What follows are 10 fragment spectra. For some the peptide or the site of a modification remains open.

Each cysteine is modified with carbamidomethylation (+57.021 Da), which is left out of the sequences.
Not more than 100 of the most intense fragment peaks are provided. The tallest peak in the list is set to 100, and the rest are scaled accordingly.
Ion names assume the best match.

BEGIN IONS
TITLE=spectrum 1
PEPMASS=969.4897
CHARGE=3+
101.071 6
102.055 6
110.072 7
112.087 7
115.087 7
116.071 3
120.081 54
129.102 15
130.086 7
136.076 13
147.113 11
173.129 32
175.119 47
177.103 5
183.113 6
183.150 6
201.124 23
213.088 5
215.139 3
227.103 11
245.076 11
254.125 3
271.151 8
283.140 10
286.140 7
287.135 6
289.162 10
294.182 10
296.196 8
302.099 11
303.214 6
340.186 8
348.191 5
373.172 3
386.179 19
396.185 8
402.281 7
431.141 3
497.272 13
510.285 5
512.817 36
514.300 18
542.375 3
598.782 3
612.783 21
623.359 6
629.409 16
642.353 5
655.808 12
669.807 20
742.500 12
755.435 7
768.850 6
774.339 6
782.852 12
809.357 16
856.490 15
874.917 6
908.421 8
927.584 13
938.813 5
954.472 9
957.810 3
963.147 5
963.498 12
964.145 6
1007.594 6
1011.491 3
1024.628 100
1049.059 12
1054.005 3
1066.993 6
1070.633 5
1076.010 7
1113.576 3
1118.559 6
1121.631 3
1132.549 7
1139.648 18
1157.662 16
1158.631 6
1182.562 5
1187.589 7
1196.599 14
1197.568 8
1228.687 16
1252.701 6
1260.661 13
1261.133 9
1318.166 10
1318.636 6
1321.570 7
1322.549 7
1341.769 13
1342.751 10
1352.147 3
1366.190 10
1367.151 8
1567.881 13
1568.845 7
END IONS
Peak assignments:
* 175.119 = y1 +R
* 514.300 = y4 +PIE
* 642.353 = y5 +Q
* 755.435 = y6 +L
* 856.490 = y7 +T
* 1070.633 = y9 +TL
* 1157.662 = y10 +S
* 1228.687 = y11 +A
* 1341.769 = y12 +I
* 1567.881 = y14 +PE
* 1049.059 = y18 2+
* 1113.576 = y19 2+ +E
* 1260.661 = y21 2+ +FF
* 1318.166 = y22 2+ +D
* 271.151 = b3 +GGR
* 386.179 = b4 +D
* 809.357 = b7 +FFE
* 908.421 = b8 +V
* 612.783 = b10 2+ +CR
* 669.807 = b11 2+ +N
* 782.852 = b13 2+ +PE
* 874.917 = b15 2+ +IA
* 1076.010 = b19 2+
* 1132.549 = b20 2+ +L
* 1196.599 = b21 2+ +Q
* 1366.190 = b24 2+ +PIE
* 287.135 = y2-NH3
* 497.272 = y4-NH3
* 1139.648 = y10-H2O
* 254.125 = b3-NH3
* 396.185 = b7-H2O 2+
* 1321.570 = b11-NH3
* 774.339 = b13-NH3 2+
* 1066.993 = b19-H2O 2+
* 1187.589 = b21-H2O 2+
* 963.147 = precursor-H2O 3+
* 963.498 = precursor-NH3 3+
* 215.139 = TL internal
* 227.103 = PE internal
* 340.186 = PEI internal
* 101.071 = Q immonium
* 102.055 = E immonium
* 112.087 = R-NH3 immonium
* 120.081 = F immonium
Best hit: GGRDFFEVCRNPEIASTLTLQPIER via the M+1 peak - 99%
Modifications: only the fixed ones
Chemical formula: C126H201N37O40S
Explained intensity: 48%
Cleavages seen: 16 of 24

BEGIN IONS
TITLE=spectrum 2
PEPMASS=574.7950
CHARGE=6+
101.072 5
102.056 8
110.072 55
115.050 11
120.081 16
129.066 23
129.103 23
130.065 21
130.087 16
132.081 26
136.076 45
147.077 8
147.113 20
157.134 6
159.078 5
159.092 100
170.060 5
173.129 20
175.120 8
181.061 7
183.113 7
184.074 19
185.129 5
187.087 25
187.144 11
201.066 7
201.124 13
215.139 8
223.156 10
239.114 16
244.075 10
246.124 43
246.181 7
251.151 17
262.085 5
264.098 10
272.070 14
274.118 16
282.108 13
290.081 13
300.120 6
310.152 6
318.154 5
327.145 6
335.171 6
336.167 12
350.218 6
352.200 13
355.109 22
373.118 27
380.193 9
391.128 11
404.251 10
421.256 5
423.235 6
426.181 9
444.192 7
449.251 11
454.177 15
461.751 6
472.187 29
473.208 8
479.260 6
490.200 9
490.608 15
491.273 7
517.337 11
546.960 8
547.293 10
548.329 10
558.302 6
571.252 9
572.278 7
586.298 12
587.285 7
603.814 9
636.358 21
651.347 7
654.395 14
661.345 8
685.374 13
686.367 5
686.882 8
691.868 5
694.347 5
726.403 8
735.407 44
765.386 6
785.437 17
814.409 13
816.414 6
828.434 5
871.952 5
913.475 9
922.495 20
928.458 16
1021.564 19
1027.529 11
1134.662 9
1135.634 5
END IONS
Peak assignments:
* 147.113 = y1 +K
* 246.181 = y2 +V
* 404.251 = y4 +GT
* 517.337 = y5 +L
* 654.395 = y6 +H
* 785.437 = y7 +M
* 922.495 = y8 +H
* 461.751 = y8 2+
* 1021.564 = y9 +V
* 636.358 = y11 2+ +HL
* 686.882 = y12 2+ +T
* 735.407 = y13 2+ +P
* 490.608 = y13 3+
* 290.081 = b2 +EC
* 391.128 = b3 +T
* 490.200 = b4 +V
* 129.103 = y1-H2O
* 130.087 = y1-NH3
* 726.403 = y13-H2O 2+
* 272.070 = b2-H2O
* 373.118 = b3-H2O
* 472.187 = b4-H2O
* 571.252 = b5-H2O
* 102.056 = a1
* 262.085 = a2
* 157.134 = LA-CO internal
* 159.078 = AS internal
* 173.129 = TV-CO internal
* 183.113 = TV-H2O internal
* 185.129 = LA internal
* 201.124 = TV internal
* 223.156 = HI-CO internal
* 239.114 = TH internal
* 246.124 = SW-CO internal
* 251.151 = HI internal
* 274.118 = SW internal
* 310.152 = ATH internal
* 318.154 = PTH-H2O internal
* 336.167 = PTH internal
* 350.218 = HLV internal
* 352.200 = THI internal
* 423.235 = ATHI internal
* 449.251 = PTHL internal
* 479.260 = HILD internal
* 110.072 = H immonium
* 136.076 = Y immonium
* 159.092 = W immonium
Best hit: ECTVVYATHILDNLASWPTHLVHMHLGTVK via the M+1 peak - 75% or ECTVVYATHILDN(+0.98)LASWPTHLVHMHLGTVK - 25%

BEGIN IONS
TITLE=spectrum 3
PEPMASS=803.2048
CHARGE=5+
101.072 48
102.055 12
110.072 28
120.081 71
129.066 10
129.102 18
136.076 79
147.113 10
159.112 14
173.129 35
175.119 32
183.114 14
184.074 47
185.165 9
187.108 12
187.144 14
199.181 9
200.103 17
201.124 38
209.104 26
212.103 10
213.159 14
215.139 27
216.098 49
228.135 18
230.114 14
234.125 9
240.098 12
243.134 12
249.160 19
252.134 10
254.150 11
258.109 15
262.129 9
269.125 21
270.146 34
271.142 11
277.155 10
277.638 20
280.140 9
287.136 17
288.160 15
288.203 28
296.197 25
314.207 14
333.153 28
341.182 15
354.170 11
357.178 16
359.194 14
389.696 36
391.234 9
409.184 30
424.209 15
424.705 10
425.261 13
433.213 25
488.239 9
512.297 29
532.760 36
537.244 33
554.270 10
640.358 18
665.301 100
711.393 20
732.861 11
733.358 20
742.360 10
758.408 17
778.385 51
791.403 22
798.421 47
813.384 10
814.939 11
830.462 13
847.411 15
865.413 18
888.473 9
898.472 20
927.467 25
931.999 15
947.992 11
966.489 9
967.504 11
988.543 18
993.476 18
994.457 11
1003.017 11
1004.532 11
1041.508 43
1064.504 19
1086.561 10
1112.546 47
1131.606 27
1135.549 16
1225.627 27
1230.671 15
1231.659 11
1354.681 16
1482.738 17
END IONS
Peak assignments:
* 175.119 = y1 +R
* 288.203 = y2 +I
* 425.261 = y3 +H
* 512.297 = y4 +S
* 640.358 = y5 +Q
* 711.393 = y6 +A
* 798.421 = y7 +S
* 927.467 = y8 +E
* 1041.508 = y9 +N
* 1112.546 = y10 +A
* 1225.627 = y11 +L
* 1354.681 = y12 +E
* 1482.738 = y13 +Q
* 791.403 = y14 2+ +V
* 898.472 = y16 2+ +TL
* 947.992 = y17 2+ +V
* 1004.532 = y18 2+ +L
* 209.104 = b2 +HA
* 280.140 = b3 +A
* 409.184 = b4 +E
* 537.244 = b5 +Q
* 269.125 = b5 2+
* 665.301 = b6 +Q
* 333.153 = b6 2+
* 778.385 = b7 +L
* 389.696 = b7 2+
* 865.413 = b8 +S
* 433.213 = b8 2+
* 993.476 = b9 +Q
* 1064.504 = b10 +A
* 532.760 = b10 2+
* 1135.549 = b11 +A
* 813.384 = b15 2+
* 732.861 = y13-H2O 2+
* 733.358 = y13-NH3 2+
* 262.129 = b3-H2O
* 847.411 = b8-H2O
* 424.209 = b8-H2O 2+
* 424.705 = b8-NH3 2+
* 488.239 = b9-H2O 2+
* 173.129 = LS-CO internal
* 183.114 = LS-H2O internal
* 185.165 = LV-CO internal
* 187.144 = TL-CO internal
* 200.103 = QA internal
* 201.124 = LS internal
* 212.103 = QT-H2O internal
* 213.159 = LV internal
* 215.139 = TL internal
* 216.098 = SQ internal
* 228.135 = VQ internal
* 230.114 = QT internal
* 240.098 = EQ-H2O internal
* 243.134 = EL internal
* 249.160 = YL-CO internal
* 258.109 = EQ internal
* 271.142 = QAA internal
* 277.155 = YL internal
* 287.136 = SQA internal
* 296.197 = LVT-H2O internal
* 314.207 = LVT internal
* 357.178 = VQE internal
* 101.072 = Q immonium
* 102.055 = E immonium
* 110.072 = H immonium
* 120.081 = F immonium
* 136.076 = Y immonium
Best hit: HAAEQQLSQAAQTNFSQYLVTLVQELANESAQSHIR via the M+1 peak - 90%
Modifications: none
Chemical formula: C172H272N52O59
Explained intensity: 77%
Cleavages seen: 28 of 35

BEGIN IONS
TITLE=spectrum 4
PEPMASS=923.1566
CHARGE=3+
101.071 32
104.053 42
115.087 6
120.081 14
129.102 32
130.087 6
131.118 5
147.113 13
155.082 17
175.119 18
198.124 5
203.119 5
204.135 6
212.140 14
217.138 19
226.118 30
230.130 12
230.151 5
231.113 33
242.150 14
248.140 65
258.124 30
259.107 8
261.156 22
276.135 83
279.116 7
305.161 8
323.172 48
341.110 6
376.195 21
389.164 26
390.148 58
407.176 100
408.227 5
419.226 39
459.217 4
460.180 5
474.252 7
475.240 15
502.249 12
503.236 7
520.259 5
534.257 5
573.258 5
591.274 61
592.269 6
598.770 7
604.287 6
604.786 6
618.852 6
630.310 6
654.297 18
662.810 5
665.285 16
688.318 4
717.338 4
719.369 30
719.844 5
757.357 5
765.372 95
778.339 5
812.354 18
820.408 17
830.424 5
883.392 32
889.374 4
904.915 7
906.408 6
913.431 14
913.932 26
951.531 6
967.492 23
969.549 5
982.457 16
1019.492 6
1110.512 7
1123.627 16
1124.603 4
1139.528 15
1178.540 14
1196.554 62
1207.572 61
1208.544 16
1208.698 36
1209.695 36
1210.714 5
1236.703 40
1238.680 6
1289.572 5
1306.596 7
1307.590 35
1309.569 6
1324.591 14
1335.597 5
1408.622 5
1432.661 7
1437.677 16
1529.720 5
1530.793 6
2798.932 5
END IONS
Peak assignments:
* 175.119 = y1 +R
* 376.195 = y3 +NS
* 665.285 = y6 +SSD
* 812.354 = y7 +F
* 883.392 = y8 +A
* 982.457 = y9 +V
* 1110.512 = y10 +Q
* 1207.572 = y11 +P
* 604.287 = y11 2+
* 1432.661 = y13 +PQ
* 1529.720 = y14 +P
* 765.372 = y14 2+
* 969.549 = b10
* 1123.627 = b12 +PG
* 1236.703 = b13 +L
* 618.852 = b13 2+
* 1019.492 = y20-H2O 2+
* 951.531 = b10-H2O
* 323.172 = PPQ internal
* 101.071 = Q immonium
* 120.081 = F immonium
* 604.786 = y11 2+ isotope
Best hit: GRKPSALASTPGLPPQPQVAFSSDNSR via the M+2 peak - 90%
Modifications: none
Chemical formula: C119H193N37O39
Explained intensity: 26%
Cleavages seen: 12 of 26

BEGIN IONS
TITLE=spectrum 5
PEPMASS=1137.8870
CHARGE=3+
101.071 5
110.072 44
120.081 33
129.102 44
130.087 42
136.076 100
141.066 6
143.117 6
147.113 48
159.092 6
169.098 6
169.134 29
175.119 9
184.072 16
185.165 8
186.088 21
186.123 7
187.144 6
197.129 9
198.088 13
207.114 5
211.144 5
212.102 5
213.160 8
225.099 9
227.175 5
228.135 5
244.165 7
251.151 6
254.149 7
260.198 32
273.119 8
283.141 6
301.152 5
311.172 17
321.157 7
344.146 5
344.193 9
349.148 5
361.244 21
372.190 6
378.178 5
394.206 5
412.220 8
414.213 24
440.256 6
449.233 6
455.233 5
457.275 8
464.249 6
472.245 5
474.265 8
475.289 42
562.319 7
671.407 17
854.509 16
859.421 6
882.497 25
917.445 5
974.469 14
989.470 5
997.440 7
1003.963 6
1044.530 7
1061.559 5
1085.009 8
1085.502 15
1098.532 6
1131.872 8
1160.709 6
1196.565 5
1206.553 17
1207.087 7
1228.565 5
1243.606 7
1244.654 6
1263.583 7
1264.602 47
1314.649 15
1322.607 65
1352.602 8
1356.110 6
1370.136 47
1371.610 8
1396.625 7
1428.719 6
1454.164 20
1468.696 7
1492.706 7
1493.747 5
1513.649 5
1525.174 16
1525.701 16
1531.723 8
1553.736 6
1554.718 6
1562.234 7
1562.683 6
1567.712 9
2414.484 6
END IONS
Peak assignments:
* 147.113 = y1 +K
* 260.198 = y2 +L
* 361.244 = y3 +T
* 475.289 = y4 +N
* 671.407 = y6 +PV
* 882.497 = y8 +PN
* 1044.530 = y18 2+
* 186.088 = b3 +GGA
* 349.148 = b4 +Y
* 997.440 = b11
* 1322.607 = b14 +PLD
* 1492.706 = b16 +GI
* 1003.963 = b20 2+
* 1207.087 = b23 2+ +SYR
* 1264.602 = b24 2+ +D
* 1370.136 = b26 2+ +PN
* 129.102 = y1-H2O
* 130.087 = y1-NH3
* 457.275 = y4-H2O
* 1493.747 = y27-H2O 2+
* 321.157 = a4
* 169.134 = PV-CO internal
* 197.129 = PV internal
* 211.144 = PL internal
* 212.102 = PN internal
* 311.172 = NPV internal
* 412.220 = PVNT internal
* 120.081 = F immonium
* 136.076 = Y immonium
Best hit: GGAYGGGSYARPLDGIFGFYSYRDPNPVNTLK via the M+2 peak - 90%
Modifications: none
Chemical formula: C156H225N41O46
Explained intensity: 54%
Cleavages seen: 13 of 31

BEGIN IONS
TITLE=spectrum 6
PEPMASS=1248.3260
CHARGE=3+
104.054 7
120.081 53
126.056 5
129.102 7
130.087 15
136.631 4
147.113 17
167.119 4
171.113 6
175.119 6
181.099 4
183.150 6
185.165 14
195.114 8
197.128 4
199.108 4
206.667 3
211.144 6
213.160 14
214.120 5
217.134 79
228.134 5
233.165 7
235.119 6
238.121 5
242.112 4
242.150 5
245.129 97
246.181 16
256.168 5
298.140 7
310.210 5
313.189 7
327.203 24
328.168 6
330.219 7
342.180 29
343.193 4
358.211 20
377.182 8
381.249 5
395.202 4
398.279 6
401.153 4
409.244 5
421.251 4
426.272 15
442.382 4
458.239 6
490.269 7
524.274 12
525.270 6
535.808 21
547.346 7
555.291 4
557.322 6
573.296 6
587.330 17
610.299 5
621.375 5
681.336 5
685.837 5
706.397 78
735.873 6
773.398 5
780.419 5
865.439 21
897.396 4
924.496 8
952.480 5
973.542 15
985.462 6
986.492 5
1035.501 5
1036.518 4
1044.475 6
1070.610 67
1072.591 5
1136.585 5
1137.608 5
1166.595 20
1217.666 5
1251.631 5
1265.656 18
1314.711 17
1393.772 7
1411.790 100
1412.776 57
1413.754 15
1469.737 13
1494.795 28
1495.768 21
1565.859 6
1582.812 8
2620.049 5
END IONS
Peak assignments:
* 147.113 = y1 +K
* 246.181 = y2 +V
* 547.346 = y5 +STL
* 1070.610 = y10
* 535.808 = y10 2+
* 1217.666 = y11 +F
* 1411.790 = y13 +PP
* 706.397 = y13 2+
* 213.160 = b2 +VL
* 327.203 = b3 +N
* 426.272 = b4 +V
* 1251.631 = b11
* 1469.737 = b13 +AF
* 1582.812 = b14 +L
* 129.102 = y1-H2O
* 130.087 = y1-NH3
* 1393.772 = y13-H2O
* 409.244 = b4-NH3
* 185.165 = a2
* 398.279 = a4
* 167.119 = PP-CO internal
* 171.113 = TP-CO internal
* 181.099 = TP-H2O internal
* 183.150 = LP-CO internal
* 195.114 = PP internal
* 199.108 = TP internal
* 211.144 = LP internal
* 214.120 = NV internal
* 217.134 = PF-CO internal
* 228.134 = LN internal
* 235.119 = PH internal
* 245.129 = PF internal
* 342.180 = PPF internal
* 358.211 = PFL internal
* 524.274 = PPLTD internal
* 610.299 = PHFID internal
* 681.336 = PHFIDA internal
* 104.054 = M immonium
* 120.081 = F immonium
Best hit: VLNVSEPHFIDAFLMTGTPFLPPFPPLTDSTLVK via the M+2 peak - 90%
Modifications: none
Chemical formula: C178H270N38O48S
Explained intensity: 63%
Cleavages seen: 12 of 33

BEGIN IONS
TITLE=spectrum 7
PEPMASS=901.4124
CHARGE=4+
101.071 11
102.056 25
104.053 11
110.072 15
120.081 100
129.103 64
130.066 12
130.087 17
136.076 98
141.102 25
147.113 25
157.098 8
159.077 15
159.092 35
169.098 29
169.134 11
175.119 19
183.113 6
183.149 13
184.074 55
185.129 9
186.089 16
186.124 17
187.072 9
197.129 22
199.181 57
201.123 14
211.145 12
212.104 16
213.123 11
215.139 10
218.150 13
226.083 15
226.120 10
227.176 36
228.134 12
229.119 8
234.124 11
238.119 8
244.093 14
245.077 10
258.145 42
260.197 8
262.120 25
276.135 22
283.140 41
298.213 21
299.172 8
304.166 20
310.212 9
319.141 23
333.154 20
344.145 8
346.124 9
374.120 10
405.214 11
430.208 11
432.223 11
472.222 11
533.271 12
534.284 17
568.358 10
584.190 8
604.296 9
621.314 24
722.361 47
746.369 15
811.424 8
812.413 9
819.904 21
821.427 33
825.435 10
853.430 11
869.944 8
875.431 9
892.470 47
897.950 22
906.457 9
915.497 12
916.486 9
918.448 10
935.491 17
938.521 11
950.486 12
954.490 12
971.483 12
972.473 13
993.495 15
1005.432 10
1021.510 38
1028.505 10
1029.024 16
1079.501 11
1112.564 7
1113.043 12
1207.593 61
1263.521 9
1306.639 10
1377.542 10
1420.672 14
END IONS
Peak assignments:
* 147.113 = y1 +K
* 534.284 = y4 +ACR
* 621.314 = y5 +S
* 722.361 = y6 +T
* 821.427 = y7 +V
* 892.470 = y8 +A
* 1021.510 = y9 +E
* 1207.593 = y10 +W
* 604.296 = y10 2+
* 1306.639 = y11 +V
* 746.369 = y13 2+ +AN
* 819.904 = y14 2+ +F
* 897.950 = y16 2+ +GV
* 971.483 = y17 2+ +F
* 1113.043 = y20 2+ +PAN(+0.98)
* 159.077 = b2 +TG
* 258.145 = b3 +V
* 405.214 = b4 +F
* 533.271 = b5 +Q
* 1005.432 = b10
* 1263.521 = b12 +EE
* 1377.542 = b13 +N
* 129.103 = y1-H2O
* 130.087 = y1-NH3
* 875.431 = y8-NH3
* 226.083 = GGE-H2O internal
* 244.093 = GGE internal
* 283.140 = NPA internal
* 304.166 = GVF internal
* 333.154 = FQG internal
* 374.120 = DEE internal
* 432.223 = GVFQ internal
* 101.071 = Q immonium
* 102.056 = E immonium
* 120.081 = F immonium
* 159.092 = W immonium
Best hit: TGVFQGGENDEENPAN(+0.98)FGVFANVWEAVTSACRK via the M+1 peak - 35% or TGVFQGGENDEENPANFGVFANVWEAVTSACRK via the M+2 peak - 30% or TGVFQGGENDEEN(+0.98)PANFGVFANVWEAVTSACRK via the M+1 peak - 20%

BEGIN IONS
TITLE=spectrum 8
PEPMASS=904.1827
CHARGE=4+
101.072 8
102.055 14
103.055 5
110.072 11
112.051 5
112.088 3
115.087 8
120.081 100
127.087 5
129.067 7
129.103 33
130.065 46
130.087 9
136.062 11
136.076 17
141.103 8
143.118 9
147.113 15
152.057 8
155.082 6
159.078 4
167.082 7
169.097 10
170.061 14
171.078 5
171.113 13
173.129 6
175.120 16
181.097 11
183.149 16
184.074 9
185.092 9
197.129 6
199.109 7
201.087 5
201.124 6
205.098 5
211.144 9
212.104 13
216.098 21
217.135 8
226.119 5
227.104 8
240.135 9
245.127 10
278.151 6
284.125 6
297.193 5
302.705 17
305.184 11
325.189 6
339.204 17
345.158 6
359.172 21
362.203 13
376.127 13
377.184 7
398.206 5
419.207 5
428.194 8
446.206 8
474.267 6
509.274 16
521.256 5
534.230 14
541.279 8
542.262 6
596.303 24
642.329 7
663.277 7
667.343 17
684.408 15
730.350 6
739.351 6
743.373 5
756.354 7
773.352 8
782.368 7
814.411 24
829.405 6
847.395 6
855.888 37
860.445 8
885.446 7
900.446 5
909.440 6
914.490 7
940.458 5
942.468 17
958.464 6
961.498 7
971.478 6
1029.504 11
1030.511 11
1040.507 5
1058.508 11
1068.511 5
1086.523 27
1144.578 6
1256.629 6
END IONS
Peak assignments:
* 147.113 = y1 +K
* 305.184 = y3 +SA
* 362.203 = y4 +G
* 509.274 = y5 +F
* 596.303 = y6 +S
* 667.343 = y7 +A
* 814.411 = y8 +F
* 885.446 = y9 +A
* 942.468 = y10 +G
* 1029.504 = y11 +S
* 1086.523 = y12 +G
* 1256.629 = y14 +GL
* 216.098 = b2 +TN
* 129.103 = y1-H2O
* 130.087 = y1-NH3
* 201.124 = y2-NH3
* 1068.511 = y12-H2O
* 958.464 = b9-H2O
* 212.104 = PGG internal
* 325.189 = PGGL internal
* 359.172 = NPF internal
* 377.184 = AFAS internal
* 398.206 = PTAGA internal
* 446.206 = PFNS internal
* 120.081 = F immonium
* 1030.511 = y11 isotope
Best hit: TNPFNSITTPGGLVS(+79.97)PTAGASSAFGLGSGAFASFGSAK via the M+2 peak - 30% or TNPFNSITT(+79.97)PGGLVSPTAGASSAFGLGSGAFASFGSAK via the M+2 peak - 25% or TNPFNS(+79.97)ITTPGGLVSPTAGASSAFGLGSGAFASFGSAK via the M+2 peak - 15% or TNPFNSIT(+79.97)TPGGLVSPTAGASSAFGLGSGAFASFGSAK via the M+2 peak - 10%

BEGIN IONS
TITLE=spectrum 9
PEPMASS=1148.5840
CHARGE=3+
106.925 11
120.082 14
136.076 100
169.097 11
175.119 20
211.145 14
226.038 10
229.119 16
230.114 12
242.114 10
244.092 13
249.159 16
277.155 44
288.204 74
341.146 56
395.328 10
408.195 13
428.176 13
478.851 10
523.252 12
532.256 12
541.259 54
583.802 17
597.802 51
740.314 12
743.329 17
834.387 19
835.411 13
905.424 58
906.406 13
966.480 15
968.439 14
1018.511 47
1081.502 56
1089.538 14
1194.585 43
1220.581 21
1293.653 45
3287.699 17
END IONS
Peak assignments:
* 175.119 = y1 +R
* 288.204 = y2 +I
* 834.387 = y7
* 905.424 = y8 +A
* 1018.511 = y9 +L
* 1089.538 = y10 +A
* 1220.581 = y11 +M
* 740.314 = b7
* 966.480 = b9 +IL
* 1081.502 = b10 +D
* 541.259 = b10 2+
* 1194.585 = b11 +L
* 597.802 = b11 2+
* 1293.653 = b12 +V
* 532.256 = b10-H2O 2+
* 244.092 = DQ internal
* 428.176 = PDQS internal
* 136.076 = Y immonium
Best hit: ISGTHDEILDLVYLLPDQSLMALATNSEDIR via the M+1 peak - 85% or ISGTHDEILDLVYLLPDQ(+0.98)SLMALATNSEDIR - 5%
Modifications: none
Chemical formula: C150H244N38O52S
Explained intensity: 66%
Cleavages seen: 12 of 30

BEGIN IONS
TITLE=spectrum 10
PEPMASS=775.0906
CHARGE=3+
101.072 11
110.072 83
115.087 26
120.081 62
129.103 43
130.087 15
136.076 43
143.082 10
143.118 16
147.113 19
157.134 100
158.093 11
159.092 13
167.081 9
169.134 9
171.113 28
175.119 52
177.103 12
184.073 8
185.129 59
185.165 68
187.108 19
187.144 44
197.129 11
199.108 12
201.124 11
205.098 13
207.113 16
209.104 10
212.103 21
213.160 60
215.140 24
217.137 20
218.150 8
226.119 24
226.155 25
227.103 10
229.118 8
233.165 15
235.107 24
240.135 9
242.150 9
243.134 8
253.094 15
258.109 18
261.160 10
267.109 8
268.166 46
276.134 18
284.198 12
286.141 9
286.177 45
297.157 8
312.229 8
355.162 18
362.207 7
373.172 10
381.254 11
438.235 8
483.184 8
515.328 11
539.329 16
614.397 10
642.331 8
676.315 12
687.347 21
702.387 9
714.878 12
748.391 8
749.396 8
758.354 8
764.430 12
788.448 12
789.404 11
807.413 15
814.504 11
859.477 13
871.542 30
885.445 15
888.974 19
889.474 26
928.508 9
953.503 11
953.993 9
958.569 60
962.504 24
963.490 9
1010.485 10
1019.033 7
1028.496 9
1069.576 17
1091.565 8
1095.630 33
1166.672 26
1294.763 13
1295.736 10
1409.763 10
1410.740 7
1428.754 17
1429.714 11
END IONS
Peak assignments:
* 175.119 = y1 +R
* 515.328 = y4 +NIL
* 614.397 = y5 +V
* 814.504 = y7 +SL
* 871.542 = y8 +G
* 958.569 = y9 +S
* 1095.630 = y10 +H
* 1166.672 = y11 +A
* 1294.763 = y12 +K
* 1409.763 = y13 +D
* 888.974 = y16 2+ +TEH
* 962.504 = y17 2+ +F
* 1019.033 = y18 2+ +L
* 1069.576 = y19 2+ +T
* 185.129 = b2 +AI
* 286.177 = b3 +T
* 1028.496 = b9
* 158.093 = y1-NH3
* 953.503 = y17-H2O 2+
* 953.993 = y17-NH3 2+
* 268.166 = b3-H2O
* 381.254 = b4-H2O
* 1010.485 = b9-H2O
* 789.404 = b15-H2O 2+
* 157.134 = a2
* 185.165 = LV-CO internal
* 187.144 = IT-CO internal
* 197.129 = IT-H2O internal
* 201.124 = SL internal
* 209.104 = AH internal
* 213.160 = LV internal
* 215.140 = IT internal
* 233.165 = LF-CO internal
* 253.094 = HD internal
* 261.160 = LF internal
* 267.109 = EH internal
* 362.207 = TLF internal
* 483.184 = TEHD internal
* 110.072 = H immonium
* 120.081 = F immonium
* 889.474 = y16 2+ isotope
Best hit: AITLFTEHDKAHSGSLVNILR via the M+1 peak - 99%
Modifications: none
Chemical formula: C103H168N30O31
Explained intensity: 57%
Cleavages seen: 14 of 20

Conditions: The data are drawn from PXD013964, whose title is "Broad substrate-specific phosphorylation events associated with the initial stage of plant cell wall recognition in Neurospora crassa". Sample organism: Neurospora crassa. Enzymatic digestion was performed using trypsin. Source instrument: Q Exactive.